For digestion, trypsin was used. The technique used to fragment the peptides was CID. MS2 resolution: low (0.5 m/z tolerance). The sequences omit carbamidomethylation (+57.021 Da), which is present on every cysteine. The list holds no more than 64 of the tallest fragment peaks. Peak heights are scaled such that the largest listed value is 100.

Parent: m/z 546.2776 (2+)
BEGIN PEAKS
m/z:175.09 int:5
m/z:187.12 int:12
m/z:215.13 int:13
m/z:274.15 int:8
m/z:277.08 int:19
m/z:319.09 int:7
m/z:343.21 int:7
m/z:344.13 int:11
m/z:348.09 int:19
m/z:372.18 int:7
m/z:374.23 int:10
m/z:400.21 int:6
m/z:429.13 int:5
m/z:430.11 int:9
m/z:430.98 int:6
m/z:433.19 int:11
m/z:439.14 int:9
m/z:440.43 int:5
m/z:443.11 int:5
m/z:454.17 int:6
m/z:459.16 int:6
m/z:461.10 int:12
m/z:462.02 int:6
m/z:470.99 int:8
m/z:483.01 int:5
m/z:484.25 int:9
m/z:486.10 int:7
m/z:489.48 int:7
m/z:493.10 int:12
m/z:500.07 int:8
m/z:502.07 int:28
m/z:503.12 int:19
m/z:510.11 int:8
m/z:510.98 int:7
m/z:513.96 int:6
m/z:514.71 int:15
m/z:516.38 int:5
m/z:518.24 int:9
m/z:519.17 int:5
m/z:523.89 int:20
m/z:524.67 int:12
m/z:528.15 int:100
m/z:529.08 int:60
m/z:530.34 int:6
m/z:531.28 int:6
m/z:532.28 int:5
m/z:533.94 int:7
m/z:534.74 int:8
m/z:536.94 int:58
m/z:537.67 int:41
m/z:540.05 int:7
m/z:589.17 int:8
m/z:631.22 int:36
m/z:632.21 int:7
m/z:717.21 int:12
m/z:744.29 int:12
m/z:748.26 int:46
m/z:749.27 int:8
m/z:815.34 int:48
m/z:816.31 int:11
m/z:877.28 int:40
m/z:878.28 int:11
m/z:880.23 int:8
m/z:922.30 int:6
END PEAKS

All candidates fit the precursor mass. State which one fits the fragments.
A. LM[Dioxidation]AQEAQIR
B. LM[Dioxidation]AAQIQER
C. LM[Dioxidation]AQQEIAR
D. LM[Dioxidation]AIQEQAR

D
Ion matches (b and y): 6 for A, 6 for B, 6 for C and 11 for D.

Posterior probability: 90%
Peak annotations: 175.09 -> y1; 374.23 -> y3; 503.12 -> y4; 631.22 -> y5; 744.29 -> y6; 815.34 -> y7; 277.08 -> b2; 348.09 -> b3; 461.10 -> b4; 589.17 -> b5; 486.10 -> y4-NH3; 443.11 -> b4-H2O; 433.19 -> a4; 536.94 -> precursor-H2O^2; 632.21 -> y5 iso1; 816.31 -> y7 iso1